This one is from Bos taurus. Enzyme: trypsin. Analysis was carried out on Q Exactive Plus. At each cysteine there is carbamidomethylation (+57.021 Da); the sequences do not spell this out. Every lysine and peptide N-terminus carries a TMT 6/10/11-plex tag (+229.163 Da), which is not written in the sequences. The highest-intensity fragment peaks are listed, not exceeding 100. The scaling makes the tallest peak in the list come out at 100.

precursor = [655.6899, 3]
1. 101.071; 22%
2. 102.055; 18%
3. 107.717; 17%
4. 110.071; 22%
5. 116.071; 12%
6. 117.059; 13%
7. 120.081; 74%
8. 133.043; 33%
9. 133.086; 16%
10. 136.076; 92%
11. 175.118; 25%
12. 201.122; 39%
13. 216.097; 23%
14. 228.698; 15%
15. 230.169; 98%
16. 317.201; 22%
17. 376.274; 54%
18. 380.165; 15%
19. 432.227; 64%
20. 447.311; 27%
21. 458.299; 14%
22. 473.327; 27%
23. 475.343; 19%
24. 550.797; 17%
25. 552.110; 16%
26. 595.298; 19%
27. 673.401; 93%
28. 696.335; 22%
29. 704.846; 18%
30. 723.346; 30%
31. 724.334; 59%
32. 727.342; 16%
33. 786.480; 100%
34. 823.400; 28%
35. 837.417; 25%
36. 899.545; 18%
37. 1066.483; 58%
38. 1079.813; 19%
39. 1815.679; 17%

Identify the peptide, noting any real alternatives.
  SN[+0.9840]YELNDILSQLGIR (99%)

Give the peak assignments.
* 101.071 = imm Q
* 102.055 = imm E
* 136.076 = imm Y
* 175.118 = y1
* 201.122 = internal LS
* 216.097 = internal SQ
* 230.169 = cleaved tag
* 317.201 = b1
* 432.227 = b2
* 595.298 = b3
* 673.401 = y6
* 696.335 = a4
* 724.334 = b4
* 786.480 = y7
* 837.417 = b5
* 1066.483 = b7

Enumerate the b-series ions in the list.
b1, b2, b3, b4, b5 and b7.

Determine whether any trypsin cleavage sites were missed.
Zero missed sites.

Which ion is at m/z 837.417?
Ion b5 is the peak at m/z 837.417: the first 5 residues (SNYEL), charge 1+.

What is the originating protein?
Serpin A3-1 (SERPINA3-1, Q9TTE1), residues 313 to 327 (not unique: other genes encoding it, 4).